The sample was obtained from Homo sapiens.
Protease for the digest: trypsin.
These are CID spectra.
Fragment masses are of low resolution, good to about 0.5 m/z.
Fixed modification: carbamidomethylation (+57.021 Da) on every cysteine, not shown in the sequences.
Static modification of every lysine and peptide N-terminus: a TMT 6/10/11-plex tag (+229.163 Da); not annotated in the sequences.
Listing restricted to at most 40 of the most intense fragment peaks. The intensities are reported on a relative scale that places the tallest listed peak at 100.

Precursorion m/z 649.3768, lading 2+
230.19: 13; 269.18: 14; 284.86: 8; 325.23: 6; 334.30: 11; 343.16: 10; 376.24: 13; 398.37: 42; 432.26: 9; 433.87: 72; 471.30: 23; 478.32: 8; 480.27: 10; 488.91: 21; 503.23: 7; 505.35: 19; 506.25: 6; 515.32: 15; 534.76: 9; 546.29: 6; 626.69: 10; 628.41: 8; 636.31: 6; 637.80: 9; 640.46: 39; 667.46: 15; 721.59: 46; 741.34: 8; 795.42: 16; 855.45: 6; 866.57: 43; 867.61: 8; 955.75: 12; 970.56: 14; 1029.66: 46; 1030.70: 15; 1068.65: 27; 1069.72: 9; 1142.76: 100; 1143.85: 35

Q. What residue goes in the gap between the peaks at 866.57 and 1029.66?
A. Measured gap 163.09 versus residue mass 163.06: a match to tyrosine (Y).

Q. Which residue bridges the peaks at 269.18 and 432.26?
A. They sit 163.08 apart, and that matches tyrosine (Y) (residue mass 163.06).

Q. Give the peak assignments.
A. 269.18 y2 | 432.26 y3 | 471.30 b3 | 503.23 y4 | 640.46 precursor-H2O^2+ | 667.46 b5 | 795.42 b6 | 866.57 b7 | 867.61 b7 iso1 | 1029.66 b8 | 1030.70 b8 iso1 | 1142.76 b9 | 1143.85 b9 iso1

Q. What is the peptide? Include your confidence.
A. GLAPVQAYLH (98%)

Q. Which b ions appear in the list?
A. b3, b5, b6, b7, b8 and b9.

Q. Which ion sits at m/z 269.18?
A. Identity of m/z 269.18: y2 - the last 2 residues (LH), charge 1+.

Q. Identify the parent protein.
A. Pyruvate carboxylase, mitochondrial (PC, P11498), residues 89 to 98.

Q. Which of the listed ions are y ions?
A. y2, y3 and y4.